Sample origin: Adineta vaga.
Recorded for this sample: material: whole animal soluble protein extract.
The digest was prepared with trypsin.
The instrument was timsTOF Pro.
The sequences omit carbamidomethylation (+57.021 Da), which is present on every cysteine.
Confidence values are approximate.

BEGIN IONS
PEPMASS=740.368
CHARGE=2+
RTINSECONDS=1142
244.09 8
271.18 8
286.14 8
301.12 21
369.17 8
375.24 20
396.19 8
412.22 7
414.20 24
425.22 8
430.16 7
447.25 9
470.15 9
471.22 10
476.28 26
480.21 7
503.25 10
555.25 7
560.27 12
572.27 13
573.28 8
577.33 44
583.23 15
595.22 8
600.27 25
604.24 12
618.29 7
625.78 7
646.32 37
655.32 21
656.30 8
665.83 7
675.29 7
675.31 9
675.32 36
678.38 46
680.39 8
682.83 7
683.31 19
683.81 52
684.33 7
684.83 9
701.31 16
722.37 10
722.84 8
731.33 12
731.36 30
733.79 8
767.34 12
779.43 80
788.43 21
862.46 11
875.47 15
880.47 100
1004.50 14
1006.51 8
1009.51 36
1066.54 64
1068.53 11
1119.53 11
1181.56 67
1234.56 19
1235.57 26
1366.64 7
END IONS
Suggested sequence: IGQDGETTTTTTVR
Certainty: 99%
Mods: none
Share of listed intensity explained: 63%
Backbone bonds with an ion: 11 of 13
Measured neutral mass: 1478.721 Da
Residues whose order the peaks leave open: T12-R14
What each peak is: 244.09 -> internal QD, 271.18 -> a3, 301.12 -> internal GQD, 375.24 -> y3, 396.19 -> b4-H2O, 414.20 -> b4, 430.16 -> internal QDGE, 471.22 -> b5, 476.28 -> y4, 572.27 -> a6, 577.33 -> y5, 583.23 -> b6-NH3, 600.27 -> b6, 646.32 -> y12-H2O++, 655.32 -> y12++, 675.31 -> y13-NH3++, 678.38 -> y6, 683.31 -> b7-H2O, 701.31 -> b7, 731.36 -> parent-H2O++, 779.43 -> y7, 862.46 -> y8-H2O, 880.47 -> y8, 1009.51 -> y9, 1066.54 -> y10, 1181.56 -> y11, 1366.64 -> y13